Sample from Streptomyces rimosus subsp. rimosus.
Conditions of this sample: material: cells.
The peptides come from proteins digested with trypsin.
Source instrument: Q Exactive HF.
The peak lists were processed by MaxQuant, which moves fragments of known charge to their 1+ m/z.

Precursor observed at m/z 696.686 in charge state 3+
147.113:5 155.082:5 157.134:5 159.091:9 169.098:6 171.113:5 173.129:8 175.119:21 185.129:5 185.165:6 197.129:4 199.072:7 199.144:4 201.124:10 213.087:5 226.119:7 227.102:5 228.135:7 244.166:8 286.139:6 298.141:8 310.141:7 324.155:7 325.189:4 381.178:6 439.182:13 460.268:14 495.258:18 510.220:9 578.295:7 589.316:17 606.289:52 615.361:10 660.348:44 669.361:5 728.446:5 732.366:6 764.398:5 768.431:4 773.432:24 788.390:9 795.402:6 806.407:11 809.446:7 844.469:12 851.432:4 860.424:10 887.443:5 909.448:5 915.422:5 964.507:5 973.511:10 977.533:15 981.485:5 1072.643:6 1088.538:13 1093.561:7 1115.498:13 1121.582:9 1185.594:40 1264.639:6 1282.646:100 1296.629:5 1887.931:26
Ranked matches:
1) VTPPEGPQPPDEALAEWVR (99%)
Modified residues: none
Molecular formula: C94H142N24O30
Calculated mass: 2087.0324 Da
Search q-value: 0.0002
Protein's organism: Streptomyces rimosus
Precursor neutral mass: 2087.036 Da
Explained peaks:
155.082	int GP
157.134	int AL-CO
159.091	imm W
173.129	a2
175.119	y1
185.129	int AL
201.124	b2
213.087	int PD
226.119	int PQ
227.102	int PE
310.141	int PPD
324.155	int PPE
381.178	int PPEG
439.182	int PPDE
460.268	y3
510.220	int PPDEA
589.316	y4
606.289	int PPEGPQ
660.348	y5
773.432	y6
788.390	b8-H2O
806.407	b8
844.469	y7
973.511	y8
1088.538	y9
1185.594	y10
1264.639	y11-H2O
1282.646	y11
1887.931	y17